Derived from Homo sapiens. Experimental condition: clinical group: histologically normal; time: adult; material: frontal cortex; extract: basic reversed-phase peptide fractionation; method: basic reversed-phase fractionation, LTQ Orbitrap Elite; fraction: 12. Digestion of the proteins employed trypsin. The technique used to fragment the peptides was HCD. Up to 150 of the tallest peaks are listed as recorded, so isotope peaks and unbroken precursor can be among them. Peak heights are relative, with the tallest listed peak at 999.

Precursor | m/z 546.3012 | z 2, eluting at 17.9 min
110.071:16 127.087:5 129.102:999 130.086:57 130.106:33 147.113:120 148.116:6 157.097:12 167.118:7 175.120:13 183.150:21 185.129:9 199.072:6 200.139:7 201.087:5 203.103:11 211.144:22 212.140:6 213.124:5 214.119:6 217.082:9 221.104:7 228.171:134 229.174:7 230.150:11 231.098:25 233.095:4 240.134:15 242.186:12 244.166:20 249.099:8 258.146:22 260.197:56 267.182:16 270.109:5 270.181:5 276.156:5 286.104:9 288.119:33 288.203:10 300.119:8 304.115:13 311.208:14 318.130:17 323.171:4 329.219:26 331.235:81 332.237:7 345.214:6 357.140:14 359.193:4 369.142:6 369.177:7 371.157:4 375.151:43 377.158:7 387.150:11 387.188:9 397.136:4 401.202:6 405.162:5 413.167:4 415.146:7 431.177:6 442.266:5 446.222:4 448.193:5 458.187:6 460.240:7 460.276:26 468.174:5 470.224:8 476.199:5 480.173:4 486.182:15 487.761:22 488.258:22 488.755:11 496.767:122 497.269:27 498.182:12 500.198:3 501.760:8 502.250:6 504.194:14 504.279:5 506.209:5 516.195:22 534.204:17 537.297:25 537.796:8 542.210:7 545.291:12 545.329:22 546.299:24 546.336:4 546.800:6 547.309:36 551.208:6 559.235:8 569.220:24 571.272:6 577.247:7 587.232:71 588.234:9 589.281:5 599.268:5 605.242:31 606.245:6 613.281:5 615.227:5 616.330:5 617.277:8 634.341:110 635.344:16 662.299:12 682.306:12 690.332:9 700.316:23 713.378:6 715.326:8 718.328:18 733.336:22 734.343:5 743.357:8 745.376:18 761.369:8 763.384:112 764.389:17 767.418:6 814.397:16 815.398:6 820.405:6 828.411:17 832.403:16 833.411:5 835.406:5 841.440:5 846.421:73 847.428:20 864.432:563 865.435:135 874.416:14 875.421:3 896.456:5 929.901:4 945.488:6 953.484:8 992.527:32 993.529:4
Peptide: VKTESSEALK [very high, 99%]
Mods: none
Molecular formula: C46H82N12O18
Mass error: +0.8 ppm
Matched intensity: 78%
Bonds covered: 8 of 9
Species: Homo sapiens
Observed mass: 1090.588 Da
Order not fixed by the main ion series: none
Peak annotations: 129.102 -> y1-H2O, 130.086 -> y1-NH3, 130.106 -> y1-H2O isotope, 147.113 -> y1, 148.116 -> y1 isotope, 185.129 -> int(AL), 199.072 -> int(ES-H2O), 201.087 -> int(EA), 203.103 -> int(TE-CO), 211.144 -> b2-NH3, 212.140 -> int(KT-H2O), 217.082 -> int(ES), 228.171 -> b2, 229.174 -> b2 isotope, 230.150 -> int(KT), 231.098 -> int(TE), 242.186 -> y2-H2O, 260.197 -> y2, 270.109 -> int(SEA-H2O), 286.104 -> int(ESS-H2O), 288.119 -> int(SEA), 300.119 -> int(TES-H2O), 304.115 -> int(ESS), 311.208 -> b3-H2O, 318.130 -> int(TES), 329.219 -> b3, 331.235 -> y3, 332.237 -> y3 isotope, 359.193 -> int(KTE), 375.151 -> int(SSEA), 401.202 -> int(SEAL), 405.162 -> int(TESS), 442.266 -> y4-H2O, 446.222 -> int(KTES), 460.276 -> y4, 487.761 -> y9-H2O²⁺, 488.258 -> y9-H2O²⁺ isotope, 488.755 -> y9-H2O²⁺ 2nd isotope, 496.767 -> y9²⁺, 497.269 -> y9²⁺ isotope, 537.297 -> precursor-H2O²⁺, 537.796 -> precursor-H2O²⁺ isotope, 546.299 -> precursor²⁺, 546.800 -> precursor²⁺ isotope, 616.330 -> y6-H2O, 634.341 -> y6, 635.344 -> y6 isotope, 743.357 -> b7-H2O, 745.376 -> y7-H2O, 761.369 -> b7, 763.384 -> y7, 764.389 -> y7 isotope, 814.397 -> b8-H2O, 815.398 -> b8-H2O isotope, 832.403 -> b8, 833.411 -> b8 isotope, 846.421 -> y8-H2O, 847.428 -> y8-H2O isotope, 864.432 -> y8, 865.435 -> y8 isotope, 945.488 -> b9, 992.527 -> y9, 993.529 -> y9 isotope